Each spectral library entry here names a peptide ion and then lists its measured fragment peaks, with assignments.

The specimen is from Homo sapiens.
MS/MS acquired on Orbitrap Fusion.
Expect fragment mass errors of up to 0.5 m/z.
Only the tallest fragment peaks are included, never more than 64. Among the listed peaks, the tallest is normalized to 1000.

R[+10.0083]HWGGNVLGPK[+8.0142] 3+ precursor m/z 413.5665
789.35 | 141
751.33 | 92
749.40 | 147 (y8)
719.28 | 120 (b6+i)
718.31 | 356 (b6)
690.30 | 124
604.26 | 126 (b5)
576.32 | 143
575.32 | 168
499.26 | 159
422.24 | 239 (y4)
418.16 | 86
409.24 | 99 (b7^2)
395.31 | 129
386.55 | 149
379.19 | 116
360.24 | 90
359.54 | 266 (b6^2)
345.70 | 143
337.16 | 88
309.16 | 517 (y3)
306.79 | 302
304.17 | 468 (b2)
303.13 | 118
302.41 | 124
286.11 | 145 (b2-H2O)
276.14 | 142 (a2)
274.18 | 150 (b4^2)
258.18 | 108
256.14 | 84
252.13 | 361 (y2)
245.68 | 110 (b3^2)
234.13 | 147 (y2-H2O)
229.18 | 93
226.05 | 92
214.13 | 94
213.12 | 91
201.08 | 153
197.10 | 169
196.14 | 123
187.12 | 99
186.14 | 91
185.12 | 358
183.11 | 99
175.09 | 149
173.11 | 250
169.98 | 162
169.03 | 111
167.06 | 143
160.03 | 140
159.05 | 1000 (imm. W)
155.10 | 332 (y1)
152.39 | 140
149.10 | 229
143.17 | 85
138.54 | 193
137.11 | 649 (y1-H2O)
136.14 | 186
132.07 | 88
130.10 | 328
129.16 | 151
127.05 | 175
120.13 | 407
115.14 | 139
Confidence in the match: 0.99

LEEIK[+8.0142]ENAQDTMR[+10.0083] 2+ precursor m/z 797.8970
1353.54 | 98 (y11+i)
1352.52 | 147 (y11)
1334.65 | 59 (y11-H2O)
1224.52 | 101 (y10+i)
1223.47 | 199 (y10)
1111.46 | 309 (y9+i)
1110.48 | 842 (y9)
1109.43 | 72
1093.45 | 70
1092.40 | 75 (y9-H2O)
975.33 | 433 (y8+i)
974.36 | 1000 (y8)
973.36 | 87
957.35 | 73
956.36 | 133 (y8-H2O)
890.30 | 78
846.31 | 213 (y7+i)
845.32 | 492 (y7)
828.42 | 61 (y7-NH3)
789.49 | 196
788.50 | 106
780.27 | 128
779.29 | 138
774.93 | 55
766.31 | 129
765.60 | 128
751.34 | 70
750.35 | 85 (b6)
741.42 | 175 (y12^2)
733.39 | 69
732.40 | 199 (b6-H2O)
731.32 | 197 (y6)
706.49 | 62
677.25 | 57 (y11^2)
676.59 | 76
668.03 | 198 (y11-H2O^2)
660.23 | 132 (y5)
612.35 | 183 (y10^2)
556.24 | 143
555.59 | 307 (y9^2)
532.23 | 88 (y4)
500.20 | 55
485.15 | 80 (b4)
483.25 | 73
457.20 | 93 (a4)
417.17 | 270 (y3)
379.19 | 62
373.18 | 169 (b3+i)
372.13 | 619 (b3)
344.13 | 126 (a3)
341.16 | 56
272.15 | 98
259.04 | 99
250.16 | 77
244.04 | 85
243.11 | 707 (b2)
216.07 | 56
215.12 | 330 (a2)
201.04 | 57
197.04 | 88
185.06 | 299 (y1)
167.04 | 58 (y1-H2O)
137.08 | 397
136.01 | 61
Confidence in the match: 0.99

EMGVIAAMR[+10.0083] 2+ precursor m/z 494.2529
858.30 | 34
728.34 | 228 (y7+i)
727.39 | 647 (y7)
726.49 | 44
696.34 | 66
695.43 | 74
671.35 | 33 (y6+i)
670.34 | 90 (y6)
583.31 | 39
582.33 | 44
572.28 | 222 (y5+i)
571.26 | 1000 (y5)
570.35 | 60
553.26 | 44 (y5-H2O)
487.25 | 39
470.18 | 51
469.16 | 32
459.19 | 124 (y4+i)
458.23 | 655 (y4)
457.21 | 40
440.13 | 53
412.24 | 32
399.15 | 90 (b4-H2O)
387.18 | 200 (y3)
372.12 | 66
371.15 | 264
370.41 | 33
369.13 | 73 (y3-H2O)
355.22 | 59
353.08 | 36
318.07 | 90 (b3)
316.10 | 68 (y2)
300.12 | 87 (b3-H2O)
299.24 | 29
298.09 | 123 (y2-H2O)
292.06 | 59
288.19 | 33
272.04 | 44
270.16 | 41
261.03 | 53 (b2)
256.09 | 56
244.02 | 33
243.02 | 208 (b2-H2O)
242.41 | 30
234.03 | 44
233.08 | 309 (a2)
217.05 | 54
215.04 | 59
187.13 | 29
186.11 | 44
185.09 | 693 (y1)
181.06 | 74
175.03 | 33
168.05 | 37
167.02 | 349 (y1-H2O)
157.04 | 37
143.09 | 63
137.11 | 33
136.09 | 188
129.13 | 394
122.09 | 36
120.09 | 51
104.05 | 71 (imm. M)
102.11 | 50 (a1)
Confidence in the match: 0.99